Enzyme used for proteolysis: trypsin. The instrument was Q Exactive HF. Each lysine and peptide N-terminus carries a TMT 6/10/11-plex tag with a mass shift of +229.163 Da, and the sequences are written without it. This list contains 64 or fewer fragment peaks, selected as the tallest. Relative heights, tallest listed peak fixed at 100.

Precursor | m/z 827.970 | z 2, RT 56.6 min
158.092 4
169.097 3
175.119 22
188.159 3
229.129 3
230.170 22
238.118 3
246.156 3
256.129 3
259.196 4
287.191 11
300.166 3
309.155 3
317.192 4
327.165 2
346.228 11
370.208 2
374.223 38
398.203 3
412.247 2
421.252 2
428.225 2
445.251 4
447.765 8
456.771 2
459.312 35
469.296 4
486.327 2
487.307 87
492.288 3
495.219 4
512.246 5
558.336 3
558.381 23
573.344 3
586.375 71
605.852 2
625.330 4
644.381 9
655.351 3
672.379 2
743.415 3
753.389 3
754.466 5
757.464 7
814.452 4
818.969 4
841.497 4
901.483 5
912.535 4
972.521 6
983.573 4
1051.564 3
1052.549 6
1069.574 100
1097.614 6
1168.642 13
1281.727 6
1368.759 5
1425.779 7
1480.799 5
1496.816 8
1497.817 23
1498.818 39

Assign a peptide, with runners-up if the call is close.
GSLVPASAANLQAAR, 0.99

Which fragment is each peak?
| m/z | ion |
|---|---|
| 1069.574 | y11 |
| 487.307 | b3 |
| 586.375 | b4 |
| 374.223 | b2 |
| 459.312 | a3 |
| 558.381 | a4 |
| 230.170 | cleaved tag |
| 175.119 | y1 |
| 1168.642 | y12 |
| 287.191 | b1 |
| 346.228 | a2 |
| 1052.549 | y11-NH3 |
| 972.521 | y10 |
| 1097.614 | b10 |
| 1281.727 | y13 |
| 901.483 | y9 |
| 512.246 | internal PASAAN |
| 754.466 | b6 |
| 1368.759 | y14 |
| 912.535 | b8 |
| 841.497 | b7 |
| 158.092 | y1-NH3 |
| 317.192 | y3 |
| 469.296 | b3-H2O |
| 983.573 | b9 |
| 814.452 | y8 |
| 259.196 | a1 |
| 818.969 | parent-H2O 2+ |
| 445.251 | y4 |
| 256.129 | internal PAS |
| 398.203 | internal PASAA |
| 743.415 | y7 |
| 1051.564 | y11-H2O |
| 558.336 | y5 |
| 238.118 | internal PAS-H2O |
| 300.166 | y3-NH3 |
| 229.129 | y2-NH3 |
| 246.156 | y2 |
| 169.097 | internal PA |
| 655.351 | y6-NH3 |
| 327.165 | internal PASA |
| 672.379 | y6 |
| 370.208 | internal AANL |
| 428.225 | y4-NH3 |

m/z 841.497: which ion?
m/z: 841.497 | Ion: b7 | Description: the first 7 residues (GSLVPAS), charge 1+